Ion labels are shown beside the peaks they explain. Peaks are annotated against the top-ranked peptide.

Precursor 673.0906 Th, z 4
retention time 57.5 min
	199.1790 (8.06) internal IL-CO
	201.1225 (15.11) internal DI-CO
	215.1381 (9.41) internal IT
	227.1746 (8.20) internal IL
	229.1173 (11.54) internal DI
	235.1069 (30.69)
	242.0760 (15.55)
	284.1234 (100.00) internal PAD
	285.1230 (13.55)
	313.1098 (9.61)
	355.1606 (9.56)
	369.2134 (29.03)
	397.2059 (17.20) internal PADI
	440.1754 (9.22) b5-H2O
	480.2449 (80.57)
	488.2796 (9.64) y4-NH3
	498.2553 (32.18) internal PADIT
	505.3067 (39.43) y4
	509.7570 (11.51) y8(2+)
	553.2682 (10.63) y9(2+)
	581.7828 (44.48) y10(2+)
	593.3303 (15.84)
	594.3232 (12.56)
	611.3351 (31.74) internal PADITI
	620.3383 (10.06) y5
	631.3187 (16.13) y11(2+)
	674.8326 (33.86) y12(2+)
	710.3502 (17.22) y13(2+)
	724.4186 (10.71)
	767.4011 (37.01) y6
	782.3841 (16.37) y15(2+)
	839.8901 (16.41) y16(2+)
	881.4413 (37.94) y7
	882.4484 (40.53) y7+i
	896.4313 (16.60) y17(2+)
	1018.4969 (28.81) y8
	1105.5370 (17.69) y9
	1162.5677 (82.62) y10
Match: SSPADITILLDGSASVGSHNFDTTKR (99%)
Precursor mass error: -0.8 ppm; Explained intensity: 76%; Source protein: Collagen alpha-1(VI) chain (COL6A1, P12109)

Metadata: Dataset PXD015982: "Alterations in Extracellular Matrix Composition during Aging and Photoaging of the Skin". The specimen is from Homo sapiens. Experimental condition: material: skin, hip. Digestion of the proteins employed trypsin. MS used: LTQ Orbitrap Velos.